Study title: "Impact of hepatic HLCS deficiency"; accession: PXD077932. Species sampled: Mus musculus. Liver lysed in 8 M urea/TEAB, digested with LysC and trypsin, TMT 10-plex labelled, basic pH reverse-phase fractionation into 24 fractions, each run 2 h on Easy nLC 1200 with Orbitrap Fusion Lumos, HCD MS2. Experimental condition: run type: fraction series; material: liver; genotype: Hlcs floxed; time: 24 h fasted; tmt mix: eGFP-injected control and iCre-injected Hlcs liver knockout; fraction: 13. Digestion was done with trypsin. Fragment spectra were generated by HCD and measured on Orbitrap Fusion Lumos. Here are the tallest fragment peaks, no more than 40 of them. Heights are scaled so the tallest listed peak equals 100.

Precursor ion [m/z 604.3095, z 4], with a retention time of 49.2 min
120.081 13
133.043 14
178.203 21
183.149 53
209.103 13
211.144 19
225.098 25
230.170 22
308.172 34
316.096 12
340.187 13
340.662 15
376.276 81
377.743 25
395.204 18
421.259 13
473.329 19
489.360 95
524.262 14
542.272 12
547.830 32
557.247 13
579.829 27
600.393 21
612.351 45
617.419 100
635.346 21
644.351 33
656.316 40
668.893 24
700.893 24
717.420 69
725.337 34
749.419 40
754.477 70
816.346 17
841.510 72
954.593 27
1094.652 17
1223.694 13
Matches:
* VAHSFNC[+57.0215]TPIEGM[+15.9949]LSHQLK[+229.1629] (prob. 99%)
Elemental formula: C102[13C]4H169N28[15N]O31S2; Precursor mass error: +0.2 ppm; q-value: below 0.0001; Protein's organism: Mus musculus; Observed mass: 2413.209 Da; Order not fixed by the main ion series: V1-H3, G12-M13
Annotated peaks: 120.081 imm. F, 133.043 imm. C(cam), 183.149 internal PI-CO, 209.103 internal AH, 211.144 internal PI, 225.098 internal HS, 230.170 intact tag, 308.172 b3, 340.187 internal PIE, 376.276 y1, 377.743 y4^2+, 395.204 b4, 421.259 y5^2+, 489.360 y2, 524.262 b5-H2O, 542.272 b5, 547.830 y8-CH4SO^2+, 579.829 y8^2+, 600.393 y3-NH3, 612.351 y9-CH4SO^2+, 617.419 y3, 635.346 y9-H2O^2+, 644.351 y9^2+, 656.316 b6, 668.893 y10-CH4SO^2+, 700.893 y10^2+, 717.420 y11-CH4SO^2+, 749.419 y11^2+, 754.477 y4, 816.346 b7, 841.510 y5, 954.593 y6, 1094.652 y8-CH4SO, 1223.694 y9-CH4SO